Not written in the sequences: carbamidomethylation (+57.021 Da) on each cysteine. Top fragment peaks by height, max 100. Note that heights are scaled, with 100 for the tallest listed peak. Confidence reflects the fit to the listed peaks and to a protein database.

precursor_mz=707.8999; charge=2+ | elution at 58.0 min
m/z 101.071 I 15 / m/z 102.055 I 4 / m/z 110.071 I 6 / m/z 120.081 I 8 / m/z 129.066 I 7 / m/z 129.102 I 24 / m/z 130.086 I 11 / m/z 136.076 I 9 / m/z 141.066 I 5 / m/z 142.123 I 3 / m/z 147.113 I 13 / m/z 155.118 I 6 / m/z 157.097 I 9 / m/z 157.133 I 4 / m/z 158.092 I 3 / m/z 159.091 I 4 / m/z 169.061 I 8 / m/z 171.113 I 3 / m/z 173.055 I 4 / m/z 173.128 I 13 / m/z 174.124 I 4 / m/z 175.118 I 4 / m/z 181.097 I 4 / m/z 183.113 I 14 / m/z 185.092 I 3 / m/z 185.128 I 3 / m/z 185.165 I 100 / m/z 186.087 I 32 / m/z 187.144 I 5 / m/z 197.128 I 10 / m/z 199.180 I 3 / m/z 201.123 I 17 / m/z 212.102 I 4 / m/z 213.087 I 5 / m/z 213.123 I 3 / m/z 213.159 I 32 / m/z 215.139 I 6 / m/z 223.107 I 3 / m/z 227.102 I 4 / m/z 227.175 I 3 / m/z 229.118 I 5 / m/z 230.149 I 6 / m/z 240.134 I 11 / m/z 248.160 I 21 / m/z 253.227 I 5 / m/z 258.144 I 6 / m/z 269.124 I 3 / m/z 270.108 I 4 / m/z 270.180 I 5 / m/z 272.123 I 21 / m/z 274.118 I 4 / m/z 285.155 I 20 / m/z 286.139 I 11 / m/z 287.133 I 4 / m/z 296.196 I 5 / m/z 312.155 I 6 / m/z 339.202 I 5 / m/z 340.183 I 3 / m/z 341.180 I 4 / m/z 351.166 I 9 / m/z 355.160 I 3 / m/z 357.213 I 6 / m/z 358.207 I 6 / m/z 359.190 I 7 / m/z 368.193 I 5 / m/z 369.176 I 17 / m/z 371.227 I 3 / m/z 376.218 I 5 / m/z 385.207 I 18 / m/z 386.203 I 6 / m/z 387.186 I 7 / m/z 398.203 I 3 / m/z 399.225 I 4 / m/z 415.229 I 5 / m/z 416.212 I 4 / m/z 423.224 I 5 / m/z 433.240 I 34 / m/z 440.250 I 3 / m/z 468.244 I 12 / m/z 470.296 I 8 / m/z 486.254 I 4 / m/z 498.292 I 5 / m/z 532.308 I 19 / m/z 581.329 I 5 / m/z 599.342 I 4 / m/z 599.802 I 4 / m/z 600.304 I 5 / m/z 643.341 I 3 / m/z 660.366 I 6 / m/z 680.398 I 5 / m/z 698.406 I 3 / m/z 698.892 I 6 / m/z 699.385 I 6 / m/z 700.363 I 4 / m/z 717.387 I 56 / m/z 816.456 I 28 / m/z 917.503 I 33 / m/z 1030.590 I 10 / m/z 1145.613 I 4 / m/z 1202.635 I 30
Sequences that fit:
* LVGDLTVGQVGQTK: 99%
Mods: none
Molecular formula: C61H107N17O21
Protein: BMA-FLN-2, isoform a (bma-fln-2, A0A0H5S7S3)
Protein positions: 1858-1871
Protein's organism: Brugia malayi
Observed mass: 1413.785 Da
Fragment assignments:
- 101.071: immonium Q
- 129.102: y1-H2O
- 130.086: y1-NH3
- 147.113: y1
- 157.097: int. VG
- 158.092: int. GQ-CO
- 173.055: int. GD
- 173.128: int. TV-CO
- 183.113: int. TV-H2O
- 185.165: a2
- 186.087: int. GQ
- 187.144: int. LT-CO
- 197.128: int. LT-H2O
- 201.123: int. TV
- 213.159: b2
- 215.139: int. LT
- 229.118: int. DL
- 230.149: y2-H2O
- 240.134: int. TVG-H2O
- 248.160: y2
- 258.144: int. TVG
- 269.124: int. GQT-H2O
- 270.180: b3
- 272.123: int. VGD
- 285.155: int. VGQ
- 286.139: int. GDL
- 287.133: int. GQT
- 357.213: a4
- 358.207: y3-H2O
- 359.190: y3-NH3
- 371.227: int. LTVG
- 376.218: y3
- 385.207: b4
- 386.203: int. TVGQ
- 387.186: int. GDLT
- 415.229: y4-H2O
- 416.212: y4-NH3
- 433.240: y4
- 470.296: a5
- 498.292: b5
- 532.308: y5
- 581.329: b6-H2O
- 599.342: b6
- 643.341: y6-NH3
- 660.366: y6
- 680.398: b7-H2O
- 698.406: b7
- 698.892: p-H2O 2+
- 699.385: p-NH3 2+
- 700.363: y7-NH3
- 717.387: y7
- 816.456: y8
- 917.503: y9
- 1030.590: y10
- 1145.613: y11
- 1202.635: y12

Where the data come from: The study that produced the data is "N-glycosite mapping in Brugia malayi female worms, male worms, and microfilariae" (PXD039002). The analysed material came from Brugia malayi. The sample: material: microfilariae; time: microfilariae; treatment: PNGase F deglycosylation in 18O water; extract: total tryptic peptides (no enrichment). Enzyme: trypsin. Recorded with HCD fragmentation (instrument: Q Exactive).